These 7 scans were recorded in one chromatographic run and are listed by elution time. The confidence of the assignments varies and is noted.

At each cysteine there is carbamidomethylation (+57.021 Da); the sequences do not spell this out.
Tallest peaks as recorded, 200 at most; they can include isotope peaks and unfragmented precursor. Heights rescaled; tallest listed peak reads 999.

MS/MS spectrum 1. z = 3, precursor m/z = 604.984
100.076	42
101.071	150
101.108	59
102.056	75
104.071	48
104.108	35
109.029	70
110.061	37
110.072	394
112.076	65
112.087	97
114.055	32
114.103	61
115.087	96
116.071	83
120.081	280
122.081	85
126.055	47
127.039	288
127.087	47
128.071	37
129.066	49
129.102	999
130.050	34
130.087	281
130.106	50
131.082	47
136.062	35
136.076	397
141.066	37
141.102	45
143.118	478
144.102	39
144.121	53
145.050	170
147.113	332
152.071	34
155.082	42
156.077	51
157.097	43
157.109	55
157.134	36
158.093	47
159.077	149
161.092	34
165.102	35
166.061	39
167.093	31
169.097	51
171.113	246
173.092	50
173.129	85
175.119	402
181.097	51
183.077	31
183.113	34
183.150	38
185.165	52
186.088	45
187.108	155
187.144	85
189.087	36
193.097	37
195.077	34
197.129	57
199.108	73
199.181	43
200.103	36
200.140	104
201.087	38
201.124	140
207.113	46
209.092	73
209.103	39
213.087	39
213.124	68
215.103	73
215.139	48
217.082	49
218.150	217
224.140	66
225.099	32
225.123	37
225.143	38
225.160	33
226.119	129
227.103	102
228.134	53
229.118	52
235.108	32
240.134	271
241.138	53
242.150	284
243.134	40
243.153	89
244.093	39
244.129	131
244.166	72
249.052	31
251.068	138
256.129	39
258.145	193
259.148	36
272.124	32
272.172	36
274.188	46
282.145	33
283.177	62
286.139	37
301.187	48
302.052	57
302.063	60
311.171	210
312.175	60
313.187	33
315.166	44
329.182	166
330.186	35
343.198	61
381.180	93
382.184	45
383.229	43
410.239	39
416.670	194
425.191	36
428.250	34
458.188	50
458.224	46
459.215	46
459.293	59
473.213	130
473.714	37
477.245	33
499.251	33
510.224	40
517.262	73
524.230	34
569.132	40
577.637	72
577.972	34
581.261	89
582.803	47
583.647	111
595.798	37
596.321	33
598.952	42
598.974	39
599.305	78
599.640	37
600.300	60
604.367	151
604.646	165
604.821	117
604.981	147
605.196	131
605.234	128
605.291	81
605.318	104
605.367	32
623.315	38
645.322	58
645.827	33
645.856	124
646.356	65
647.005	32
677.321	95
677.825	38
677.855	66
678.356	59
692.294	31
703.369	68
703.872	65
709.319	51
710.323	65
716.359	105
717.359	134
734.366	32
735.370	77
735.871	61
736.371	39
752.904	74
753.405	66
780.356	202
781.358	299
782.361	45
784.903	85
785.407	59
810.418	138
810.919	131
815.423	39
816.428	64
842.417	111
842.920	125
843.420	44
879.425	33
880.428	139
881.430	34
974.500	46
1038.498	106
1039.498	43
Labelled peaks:
147.11	y1 +K
218.15	y2 +A
459.29	y4 +LQ
677.86	y12++
735.37	y13++ +D
784.90	y14++ +V
842.42	y15++ +D
244.13	b2 +KD
343.20	b3 +V
458.22	b4 +D
600.30	b6 +AA
677.32	b12++
129.10	y1-H2O
130.09	y1-NH3
200.14	y2-H2O
201.12	y2-NH3
329.18	y3-NH3
645.86	y12-CH4SO++
703.37	y13-CH4SO++
752.90	y14-CH4SO++
810.42	y15-CH4SO++
226.12	b2-H2O
227.10	b2-NH3
114.06	b2-NH3++
256.13	b5-H2O++
101.11	a1
598.97	p-NH3+++
604.65	p+++
286.14	internal-VDA
313.19	internal-LQA
101.07	imm Q
102.06	imm E
136.08	imm Y
130.11	y1-H2O isotope
330.19	y3-NH3 isotope
599.31	p-NH3+++ isotope
599.64	p-NH3+++ 2nd isotope
604.98	p+++ isotope
646.36	y12-CH4SO++ isotope
677.83	b12++ isotope
678.36	y12++ isotope
703.87	y13-CH4SO++ isotope
735.87	y13++ isotope
736.37	y13++ 2nd isotope
753.41	y14-CH4SO++ isotope
785.41	y14++ isotope
810.92	y15-CH4SO++ isotope
842.92	y15++ isotope
843.42	y15++ 2nd isotope
Matches: {"KDVDAAYM[Oxidation]SKVELQAK with an M+1 precursor": "very strong, 99%"}
Measured neutral mass: 1811.930 Da (M+1 peak)

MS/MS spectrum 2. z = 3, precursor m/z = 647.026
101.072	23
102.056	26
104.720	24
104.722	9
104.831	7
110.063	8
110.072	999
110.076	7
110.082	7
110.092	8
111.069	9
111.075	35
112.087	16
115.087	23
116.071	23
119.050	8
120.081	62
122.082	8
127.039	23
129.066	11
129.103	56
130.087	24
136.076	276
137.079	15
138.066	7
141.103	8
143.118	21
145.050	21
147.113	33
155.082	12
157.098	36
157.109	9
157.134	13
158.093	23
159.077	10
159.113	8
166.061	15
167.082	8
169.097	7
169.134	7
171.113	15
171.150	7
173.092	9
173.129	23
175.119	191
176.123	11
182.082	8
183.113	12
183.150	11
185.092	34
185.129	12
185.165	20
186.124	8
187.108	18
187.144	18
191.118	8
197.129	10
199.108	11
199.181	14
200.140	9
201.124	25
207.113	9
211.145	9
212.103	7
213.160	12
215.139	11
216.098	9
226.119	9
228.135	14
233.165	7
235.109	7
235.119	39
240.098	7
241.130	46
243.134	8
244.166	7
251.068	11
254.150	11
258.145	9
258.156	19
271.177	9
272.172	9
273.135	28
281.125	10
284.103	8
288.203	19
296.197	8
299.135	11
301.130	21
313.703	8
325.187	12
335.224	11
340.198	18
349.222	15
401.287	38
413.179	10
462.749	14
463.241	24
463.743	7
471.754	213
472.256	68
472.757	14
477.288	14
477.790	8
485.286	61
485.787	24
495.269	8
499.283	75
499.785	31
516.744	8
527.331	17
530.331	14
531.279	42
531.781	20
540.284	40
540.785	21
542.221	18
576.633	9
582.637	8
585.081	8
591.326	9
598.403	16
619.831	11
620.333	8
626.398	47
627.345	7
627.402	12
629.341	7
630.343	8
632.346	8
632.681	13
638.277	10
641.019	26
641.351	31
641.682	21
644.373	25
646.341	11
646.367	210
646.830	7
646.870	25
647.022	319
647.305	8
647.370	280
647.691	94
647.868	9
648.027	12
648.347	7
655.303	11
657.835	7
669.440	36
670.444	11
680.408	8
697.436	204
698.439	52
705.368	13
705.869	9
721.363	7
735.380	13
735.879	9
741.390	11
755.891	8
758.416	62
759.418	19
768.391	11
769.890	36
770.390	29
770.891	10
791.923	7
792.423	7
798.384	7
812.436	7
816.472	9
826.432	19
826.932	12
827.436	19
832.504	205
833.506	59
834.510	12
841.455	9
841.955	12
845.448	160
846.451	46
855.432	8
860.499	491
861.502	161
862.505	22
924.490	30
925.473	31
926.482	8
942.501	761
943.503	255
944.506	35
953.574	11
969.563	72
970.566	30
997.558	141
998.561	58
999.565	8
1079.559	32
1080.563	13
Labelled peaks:
288.20	y2 +VR[Methyl]
401.29	y3 +L
530.33	y4 +E
644.37	y5 +N
758.42	y6 +N
845.45	y7 +S
942.50	y8 +P
471.75	y8++
1079.56	y9 +H
540.28	y9++
841.46	y15++
258.16	b2 +TR
186.12	b3++ +I
697.44	b7
349.22	b7++
860.50	b8 +Y
997.56	b9 +H
499.28	b9++
591.33	b11++ +PS
705.37	b13++ +NN
769.89	b14++ +E
826.43	b15++ +L
271.18	y2-NH3
627.35	y5-NH3
741.39	y6-NH3
924.49	y8-H2O
925.47	y8-NH3
462.75	y8-H2O++
463.24	y8-NH3++
531.28	y9-H2O++
241.13	b2-NH3
680.41	b7-NH3
669.44	a7
832.50	a8
969.56	a9
641.02	p-H2O+++
647.02	p+++
101.07	internal-AG-CO
129.07	internal-AG
129.10	internal-GV-CO
157.10	internal-GV
157.13	internal-IA-CO
167.08	internal-PS-H2O
185.09	internal-PS
185.13	internal-IA
185.17	internal-LV-CO
213.16	internal-LV
215.14	internal-EL-CO
228.14	internal-AGV
235.12	internal-HP
243.13	internal-EL
273.14	internal-YH-CO
281.13	internal-PSN-H2O
299.14	internal-PSN
301.13	internal-YH
413.18	internal-PSNN
542.22	internal-PSNNE
655.30	internal-PSNNEL
102.06	imm E
110.07	imm H
112.09	imm R-NH3
136.08	imm Y
137.08	imm Y isotope
463.74	y8-NH3++ isotope
472.26	y8++ isotope
472.76	y8++ 2nd isotope
499.79	b9++ isotope
531.78	y9-H2O++ isotope
540.79	y9++ isotope
641.35	p-H2O+++ isotope
641.68	p-H2O+++ 2nd isotope
670.44	a7 isotope
698.44	b7 isotope
705.87	b13++ isotope
759.42	y6 isotope
770.39	b14++ isotope
770.89	b14++ 2nd isotope
826.93	b15++ isotope
827.44	b15++ 2nd isotope
833.51	a8 isotope
834.51	a8 2nd isotope
841.96	y15++ isotope
846.45	y7 isotope
861.50	b8 isotope
862.51	b8 2nd isotope
926.48	y8-NH3 isotope
943.50	y8 isotope
944.51	y8 2nd isotope
970.57	a9 isotope
998.56	b9 isotope
999.57	b9 2nd isotope
1080.56	y9 isotope
Matches: {"TRIAGVVYHPSNNELVR[Methyl]": "very weak, 15%", "TRIAGVVYHPSNNE[Methyl]LVR": "very weak, 10%", "something else": "moderate, 75%"}
The peaks do not settle the modification site.
Measured neutral mass: 1938.056 Da

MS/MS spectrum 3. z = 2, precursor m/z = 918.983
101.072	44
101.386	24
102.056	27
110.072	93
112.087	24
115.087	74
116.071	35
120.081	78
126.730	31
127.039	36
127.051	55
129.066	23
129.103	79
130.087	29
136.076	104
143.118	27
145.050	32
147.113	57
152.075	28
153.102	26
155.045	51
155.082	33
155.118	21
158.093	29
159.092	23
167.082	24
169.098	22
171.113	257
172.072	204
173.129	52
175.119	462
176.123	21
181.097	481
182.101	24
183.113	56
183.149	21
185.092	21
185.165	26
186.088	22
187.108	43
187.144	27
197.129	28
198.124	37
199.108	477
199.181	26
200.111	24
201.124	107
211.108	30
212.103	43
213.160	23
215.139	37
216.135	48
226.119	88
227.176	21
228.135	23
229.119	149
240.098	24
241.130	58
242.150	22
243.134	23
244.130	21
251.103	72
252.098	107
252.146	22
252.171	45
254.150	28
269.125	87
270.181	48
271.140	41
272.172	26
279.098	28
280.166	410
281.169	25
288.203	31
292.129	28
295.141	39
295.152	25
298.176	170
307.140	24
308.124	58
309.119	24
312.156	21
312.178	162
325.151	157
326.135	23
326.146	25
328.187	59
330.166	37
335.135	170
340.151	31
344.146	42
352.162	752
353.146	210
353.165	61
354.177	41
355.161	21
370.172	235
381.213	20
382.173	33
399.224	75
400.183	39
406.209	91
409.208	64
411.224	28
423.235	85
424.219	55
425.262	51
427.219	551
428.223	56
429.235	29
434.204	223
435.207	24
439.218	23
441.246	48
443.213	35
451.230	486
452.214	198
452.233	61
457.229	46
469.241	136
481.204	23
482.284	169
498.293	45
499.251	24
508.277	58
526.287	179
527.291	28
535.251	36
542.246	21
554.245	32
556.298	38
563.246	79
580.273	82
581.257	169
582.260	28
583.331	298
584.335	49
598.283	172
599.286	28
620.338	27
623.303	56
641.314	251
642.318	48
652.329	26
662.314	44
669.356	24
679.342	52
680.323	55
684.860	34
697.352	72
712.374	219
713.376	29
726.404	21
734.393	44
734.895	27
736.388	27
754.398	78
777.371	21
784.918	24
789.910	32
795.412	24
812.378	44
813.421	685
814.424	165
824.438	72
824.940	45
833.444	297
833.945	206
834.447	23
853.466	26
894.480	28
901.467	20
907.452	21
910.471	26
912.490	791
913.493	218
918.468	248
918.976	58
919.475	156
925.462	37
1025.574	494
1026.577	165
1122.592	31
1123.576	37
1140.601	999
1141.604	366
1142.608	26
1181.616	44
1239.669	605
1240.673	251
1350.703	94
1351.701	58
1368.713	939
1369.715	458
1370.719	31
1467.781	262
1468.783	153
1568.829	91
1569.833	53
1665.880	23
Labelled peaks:
175.12	y1 +R
312.18	y2 +H
425.26	y3 +L
172.07	b2 +GN
269.13	b3 +P
370.17	b4 +T
469.24	b5 +V
598.28	b6 +E
697.35	b7 +V
812.38	b8 +D
925.46	b9 +L
158.09	y1-NH3
295.15	y2-NH3
155.05	b2-NH3
252.10	b3-NH3
352.16	b4-H2O
353.15	b4-NH3
451.23	b5-H2O
452.21	b5-NH3
580.27	b6-H2O
581.26	b6-NH3
679.34	b7-H2O
680.32	b7-NH3
907.45	b9-H2O
241.13	a3
441.25	a5
669.36	a7
918.47	p++
228.14	internal-VAG
280.17	internal-PTV-H2O
298.18	internal-PTV
312.16	internal-TVE-H2O
326.14	internal-EVD-H2O
328.19	internal-VEV
330.17	internal-TVE
344.15	internal-EVD
399.22	internal-DLVA
427.22	internal-PTVE
429.24	internal-TVEV
443.21	internal-VEVD
457.23	internal-EVDL
526.29	internal-PTVEV
641.31	internal-PTVEVD
102.06	imm E
110.07	imm H
112.09	imm R-NH3
176.12	y1 isotope
281.17	internal-PTV-H2O isotope
353.17	b4-H2O isotope
428.22	internal-PTVE isotope
452.23	b5-H2O isotope
527.29	internal-PTVEV isotope
582.26	b6-NH3 isotope
599.29	b6 isotope
642.32	internal-PTVEVD isotope
918.98	p++ isotope
Matches: {"GNPTVEVDLVAGDGSLHR with an M+1 precursor": "strong, 90%"}
Measured neutral mass: 1835.951 Da (M+1 peak)

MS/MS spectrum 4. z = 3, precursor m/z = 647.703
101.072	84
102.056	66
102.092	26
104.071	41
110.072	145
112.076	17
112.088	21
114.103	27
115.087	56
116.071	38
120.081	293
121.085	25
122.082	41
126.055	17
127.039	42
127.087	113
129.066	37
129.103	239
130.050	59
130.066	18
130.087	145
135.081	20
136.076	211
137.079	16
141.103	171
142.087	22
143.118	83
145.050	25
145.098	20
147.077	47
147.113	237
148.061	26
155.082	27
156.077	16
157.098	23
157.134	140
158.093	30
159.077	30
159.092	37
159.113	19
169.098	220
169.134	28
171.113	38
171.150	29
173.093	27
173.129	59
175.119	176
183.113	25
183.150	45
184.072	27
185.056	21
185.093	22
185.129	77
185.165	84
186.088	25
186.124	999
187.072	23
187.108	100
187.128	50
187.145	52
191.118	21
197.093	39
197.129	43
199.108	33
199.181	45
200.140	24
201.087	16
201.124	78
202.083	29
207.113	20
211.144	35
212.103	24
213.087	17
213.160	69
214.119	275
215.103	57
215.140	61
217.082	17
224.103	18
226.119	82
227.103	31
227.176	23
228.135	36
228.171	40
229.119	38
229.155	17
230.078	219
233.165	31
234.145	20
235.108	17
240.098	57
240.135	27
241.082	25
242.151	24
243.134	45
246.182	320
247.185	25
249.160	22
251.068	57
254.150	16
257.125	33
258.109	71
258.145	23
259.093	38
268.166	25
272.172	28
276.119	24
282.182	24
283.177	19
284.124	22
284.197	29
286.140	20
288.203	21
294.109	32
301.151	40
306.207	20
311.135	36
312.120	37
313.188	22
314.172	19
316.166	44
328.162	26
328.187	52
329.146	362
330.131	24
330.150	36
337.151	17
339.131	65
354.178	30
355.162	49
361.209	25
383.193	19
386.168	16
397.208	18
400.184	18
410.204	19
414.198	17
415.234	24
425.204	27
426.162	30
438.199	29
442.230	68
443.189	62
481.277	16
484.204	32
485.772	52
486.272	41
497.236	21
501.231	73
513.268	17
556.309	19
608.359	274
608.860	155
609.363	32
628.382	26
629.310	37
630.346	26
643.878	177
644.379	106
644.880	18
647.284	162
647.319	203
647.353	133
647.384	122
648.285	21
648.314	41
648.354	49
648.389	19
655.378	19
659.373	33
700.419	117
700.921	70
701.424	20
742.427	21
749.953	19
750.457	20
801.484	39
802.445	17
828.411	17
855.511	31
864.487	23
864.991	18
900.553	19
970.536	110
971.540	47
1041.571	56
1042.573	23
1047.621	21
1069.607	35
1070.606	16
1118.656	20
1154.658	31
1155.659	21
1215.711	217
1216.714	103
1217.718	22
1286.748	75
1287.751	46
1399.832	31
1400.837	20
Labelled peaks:
147.11	y1 +K
246.18	y2 +V
361.21	y3 +D
659.37	y6 +ANI
801.48	y7 +K[Methyl]
900.55	y8 +V
1047.62	y9 +F
1118.66	y10 +A
1215.71	y11 +P
608.36	y11++
1286.75	y12 +A
643.88	y12++
1399.83	y13 +I
700.42	y13++
749.95	y14++ +V
864.49	y16++ +ND
214.12	b2 +NV
328.16	b3 +N
443.19	b4 +D
129.10	y1-H2O
130.09	y1-NH3
228.17	y2-H2O
229.16	y2-NH3
197.09	b2-NH3
311.14	b3-NH3
426.16	b4-NH3
186.12	a2
240.14	internal-APA
282.18	internal-IAP
284.20	internal-VIA
316.17	internal-PAF
328.19	internal-DVI
329.15	internal-VND
414.20	internal-ANID
415.23	internal-PAFV
442.23	internal-NDVI
628.38	internal-PAFVK[Methyl]A
120.08	imm F
121.09	imm F isotope
187.13	a2 isotope
247.19	y2 isotope
330.15	internal-VND isotope
608.86	y11++ isotope
609.36	y11++ 2nd isotope
644.38	y12++ isotope
644.88	y12++ 2nd isotope
700.92	y13++ isotope
701.42	y13++ 2nd isotope
750.46	y14++ isotope
864.99	y16++ isotope
1216.71	y11 isotope
1217.72	y11 2nd isotope
1287.75	y12 isotope
1400.84	y13 isotope
Matches: {"NVNDVIAPAFVK[Methyl]ANIDVK": "strong, 90%"}
Measured neutral mass: 1940.087 Da

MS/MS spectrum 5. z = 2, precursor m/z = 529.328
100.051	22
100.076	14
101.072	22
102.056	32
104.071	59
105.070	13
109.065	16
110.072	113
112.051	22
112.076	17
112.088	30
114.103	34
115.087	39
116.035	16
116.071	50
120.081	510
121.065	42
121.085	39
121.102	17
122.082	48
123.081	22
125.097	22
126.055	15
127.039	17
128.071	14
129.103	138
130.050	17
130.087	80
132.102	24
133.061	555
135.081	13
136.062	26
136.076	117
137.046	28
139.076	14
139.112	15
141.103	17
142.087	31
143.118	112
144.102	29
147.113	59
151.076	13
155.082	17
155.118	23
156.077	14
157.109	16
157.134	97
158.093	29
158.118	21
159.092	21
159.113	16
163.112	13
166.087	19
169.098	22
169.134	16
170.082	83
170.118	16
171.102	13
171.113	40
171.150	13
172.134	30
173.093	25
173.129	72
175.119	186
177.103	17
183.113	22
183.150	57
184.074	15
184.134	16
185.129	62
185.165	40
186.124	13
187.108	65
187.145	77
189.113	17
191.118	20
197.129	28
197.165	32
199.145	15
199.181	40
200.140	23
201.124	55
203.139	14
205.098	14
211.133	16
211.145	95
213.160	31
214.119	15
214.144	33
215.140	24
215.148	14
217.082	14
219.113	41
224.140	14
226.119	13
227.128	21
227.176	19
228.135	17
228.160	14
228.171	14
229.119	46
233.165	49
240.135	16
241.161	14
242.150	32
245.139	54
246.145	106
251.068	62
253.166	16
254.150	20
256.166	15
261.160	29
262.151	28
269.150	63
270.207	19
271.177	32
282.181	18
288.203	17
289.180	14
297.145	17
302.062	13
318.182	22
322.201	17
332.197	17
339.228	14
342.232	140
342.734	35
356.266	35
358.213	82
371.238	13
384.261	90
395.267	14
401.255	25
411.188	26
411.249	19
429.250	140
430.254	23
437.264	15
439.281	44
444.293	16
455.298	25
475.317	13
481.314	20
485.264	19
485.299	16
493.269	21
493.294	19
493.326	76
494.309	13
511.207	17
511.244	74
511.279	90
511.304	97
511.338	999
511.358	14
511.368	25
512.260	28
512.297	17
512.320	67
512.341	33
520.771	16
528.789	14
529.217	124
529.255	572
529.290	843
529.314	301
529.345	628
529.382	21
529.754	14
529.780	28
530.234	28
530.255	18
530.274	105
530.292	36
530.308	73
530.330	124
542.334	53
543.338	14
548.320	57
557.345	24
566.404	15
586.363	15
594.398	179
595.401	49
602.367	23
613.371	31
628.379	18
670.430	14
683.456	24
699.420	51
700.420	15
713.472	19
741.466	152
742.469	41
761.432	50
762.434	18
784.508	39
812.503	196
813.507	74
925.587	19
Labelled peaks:
133.06	y1 +N
246.15	y2 +I
200.14	b2 +KA
271.18	b3 +A
384.26	b4 +L
481.31	b5 +P
241.16	b5++
594.40	b6 +L
741.47	b7 +F
371.24	b7++
812.50	b8 +A
925.59	b9 +I
116.04	y1-NH3
228.14	y2-H2O
229.12	y2-NH3
183.11	b2-NH3
253.17	b3-H2O
254.15	b3-NH3
356.27	a4
566.40	a6
713.47	a7
784.51	a8
256.17	internal-AAL
282.18	internal-ALP
332.20	internal-LFA
358.21	internal-PLF
395.27	internal-ALPL
429.25	internal-PLFA
542.33	internal-PLFAI
120.08	imm F
121.09	imm F isotope
430.25	internal-PLFA isotope
543.34	internal-PLFAI isotope
595.40	b6 isotope
742.47	b7 isotope
813.51	b8 isotope
Matches: {"KAALPLFAIN": "very strong, 99%"}
Measured neutral mass: 1056.641 Da

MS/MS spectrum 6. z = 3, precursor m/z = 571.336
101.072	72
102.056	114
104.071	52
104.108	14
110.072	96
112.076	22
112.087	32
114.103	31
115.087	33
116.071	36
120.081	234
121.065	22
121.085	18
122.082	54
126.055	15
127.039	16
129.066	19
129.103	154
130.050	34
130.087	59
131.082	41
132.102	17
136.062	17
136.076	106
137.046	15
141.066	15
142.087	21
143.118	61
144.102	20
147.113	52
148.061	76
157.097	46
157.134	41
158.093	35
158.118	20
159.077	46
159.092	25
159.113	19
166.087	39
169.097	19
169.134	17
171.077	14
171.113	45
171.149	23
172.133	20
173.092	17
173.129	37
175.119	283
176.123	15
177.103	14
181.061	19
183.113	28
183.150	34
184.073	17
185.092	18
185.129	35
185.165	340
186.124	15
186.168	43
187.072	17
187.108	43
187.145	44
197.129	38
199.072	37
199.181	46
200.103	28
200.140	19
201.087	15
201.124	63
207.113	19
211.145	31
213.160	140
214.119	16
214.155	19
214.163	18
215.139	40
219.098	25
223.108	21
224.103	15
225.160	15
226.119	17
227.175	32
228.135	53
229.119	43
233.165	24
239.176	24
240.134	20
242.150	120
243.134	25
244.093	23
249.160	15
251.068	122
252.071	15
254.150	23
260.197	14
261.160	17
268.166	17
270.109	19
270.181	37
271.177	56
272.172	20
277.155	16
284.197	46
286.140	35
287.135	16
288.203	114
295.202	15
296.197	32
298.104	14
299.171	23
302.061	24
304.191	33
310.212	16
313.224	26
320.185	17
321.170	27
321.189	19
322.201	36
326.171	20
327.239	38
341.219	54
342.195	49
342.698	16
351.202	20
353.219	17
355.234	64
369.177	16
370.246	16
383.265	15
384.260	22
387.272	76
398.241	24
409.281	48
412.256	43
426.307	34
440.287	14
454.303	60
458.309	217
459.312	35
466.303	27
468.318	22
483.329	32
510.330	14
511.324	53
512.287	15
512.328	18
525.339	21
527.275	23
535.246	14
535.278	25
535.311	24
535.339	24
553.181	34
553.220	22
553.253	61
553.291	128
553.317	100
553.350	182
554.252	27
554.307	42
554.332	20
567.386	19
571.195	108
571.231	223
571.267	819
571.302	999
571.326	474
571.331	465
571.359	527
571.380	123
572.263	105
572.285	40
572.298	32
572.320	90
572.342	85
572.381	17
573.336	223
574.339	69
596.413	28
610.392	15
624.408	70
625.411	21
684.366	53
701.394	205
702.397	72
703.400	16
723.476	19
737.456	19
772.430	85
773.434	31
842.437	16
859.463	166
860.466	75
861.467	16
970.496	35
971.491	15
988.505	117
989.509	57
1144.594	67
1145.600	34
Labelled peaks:
175.12	y1 +R
288.20	y2 +I
387.27	y3 +V
458.31	y4 +A
573.34	y5 +D
701.39	y6 +Q
351.20	y6++
772.43	y7 +A
859.46	y8 +S
988.51	y9 +E
1144.59	y11 +GV
213.16	b2 +LV
284.20	b3 +A
341.22	b4 +G
454.30	b5 +L
567.39	b6 +L
624.41	b7 +G
723.48	b8 +V
158.09	y1-NH3
271.18	y2-NH3
370.25	y3-NH3
684.37	y6-NH3
342.20	y6-H2O++
842.44	y8-NH3
970.50	y9-H2O
185.17	a2
313.22	a4
426.31	a5
596.41	a7
228.14	internal-VAG
242.15	internal-AGL
270.18	internal-LGV
286.14	internal-GVE
287.14	internal-SAQ
355.23	internal-AGLL
383.27	internal-LLGV
101.07	imm Q
102.06	imm E
112.09	imm R-NH3
176.12	y1 isotope
186.17	a2 isotope
214.16	b2 isotope
342.70	y6-H2O++ isotope
459.31	y4 isotope
574.34	y5 isotope
625.41	b7 isotope
702.40	y6 isotope
703.40	y6 2nd isotope
773.43	y7 isotope
860.47	y8 isotope
861.47	y8 2nd isotope
971.49	y9-H2O isotope
989.51	y9 isotope
1145.60	y11 isotope
Matches: {"LVAGLLGVESAQDAVIR with an M+1 precursor": "very strong, 99%"}
Measured neutral mass: 1710.986 Da (M+1 peak)

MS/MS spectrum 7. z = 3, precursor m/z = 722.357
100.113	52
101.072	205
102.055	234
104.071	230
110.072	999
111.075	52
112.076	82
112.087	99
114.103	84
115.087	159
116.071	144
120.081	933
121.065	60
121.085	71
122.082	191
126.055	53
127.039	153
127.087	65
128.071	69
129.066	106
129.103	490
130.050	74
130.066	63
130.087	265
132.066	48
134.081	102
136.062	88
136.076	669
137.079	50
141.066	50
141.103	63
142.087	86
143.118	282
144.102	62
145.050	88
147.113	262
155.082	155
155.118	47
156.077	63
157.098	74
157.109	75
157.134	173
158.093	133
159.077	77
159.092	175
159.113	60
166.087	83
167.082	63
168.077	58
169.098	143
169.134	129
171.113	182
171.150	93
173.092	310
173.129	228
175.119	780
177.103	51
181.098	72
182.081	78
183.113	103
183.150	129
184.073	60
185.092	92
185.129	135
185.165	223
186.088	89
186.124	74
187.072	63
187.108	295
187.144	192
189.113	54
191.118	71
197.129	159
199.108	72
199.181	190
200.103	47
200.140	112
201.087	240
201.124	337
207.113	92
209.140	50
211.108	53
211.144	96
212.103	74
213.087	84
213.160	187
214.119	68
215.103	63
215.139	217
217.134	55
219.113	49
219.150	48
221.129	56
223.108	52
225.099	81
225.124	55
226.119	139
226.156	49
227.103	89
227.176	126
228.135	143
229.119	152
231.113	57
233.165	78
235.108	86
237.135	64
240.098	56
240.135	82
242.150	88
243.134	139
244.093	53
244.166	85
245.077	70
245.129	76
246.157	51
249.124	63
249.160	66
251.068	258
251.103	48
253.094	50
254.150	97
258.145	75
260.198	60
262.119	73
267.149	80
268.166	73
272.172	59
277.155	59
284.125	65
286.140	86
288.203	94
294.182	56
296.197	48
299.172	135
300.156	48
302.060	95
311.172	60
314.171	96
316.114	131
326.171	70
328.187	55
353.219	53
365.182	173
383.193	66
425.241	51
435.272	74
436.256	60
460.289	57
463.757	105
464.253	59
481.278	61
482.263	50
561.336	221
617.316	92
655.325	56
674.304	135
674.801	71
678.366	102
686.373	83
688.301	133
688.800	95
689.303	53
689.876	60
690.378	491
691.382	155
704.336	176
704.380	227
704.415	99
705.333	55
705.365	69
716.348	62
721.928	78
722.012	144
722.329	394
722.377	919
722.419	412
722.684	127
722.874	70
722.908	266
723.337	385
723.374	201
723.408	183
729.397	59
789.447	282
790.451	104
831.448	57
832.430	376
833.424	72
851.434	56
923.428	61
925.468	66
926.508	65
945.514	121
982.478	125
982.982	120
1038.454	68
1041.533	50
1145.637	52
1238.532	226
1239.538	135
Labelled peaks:
175.12	y1 +R
246.16	y2 +A
460.29	y4 +TL
561.34	y5 +T
690.38	y6 +E
789.45	y7 +V
926.51	y8 +H
463.76	y8++
1041.53	y9 +D
729.40	y12++ +RFI
851.43	y14++ +Q[Deamidated]D
982.48	y16++ +DF
655.33	y16+++
201.09	b2 +AE
316.11	b3 +D
1238.53	b10
688.30	b11++ +H
157.11	y1-H2O
158.09	y1-NH3
173.09	a2
722.01	p+++
102.06	imm E
110.07	imm H
112.09	imm R-NH3
120.08	imm F
111.08	imm H isotope
121.09	imm F isotope
688.80	b11++ isotope
689.30	b11++ 2nd isotope
691.38	y6 isotope
790.45	y7 isotope
982.98	y16++ isotope
1239.54	b10 isotope
Matches: {"AEDFQ[Deamidated]DRFIDHVETTLAR with an M+1 precursor": "strong, 85%", "something else": "very weak, 15%"}
Measured neutral mass: 2164.049 Da (M+1 peak)

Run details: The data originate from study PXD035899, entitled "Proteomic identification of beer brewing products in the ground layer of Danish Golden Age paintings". Palaeoproteomic analysis of the ground layer of canvas paintings from the Danish Golden Age, to identify the protein-based materials used. Samples from ten paintings were digested and measured by LC-MS/MS alongside laboratory blanks, and the data were also processed with a metabolomics workflow. Recorded for this sample: material: painting ground layer (canvas). Digestion enzyme: trypsin. The measurements used Q Exactive HF as the mass spectrometer and HCD for fragmentation.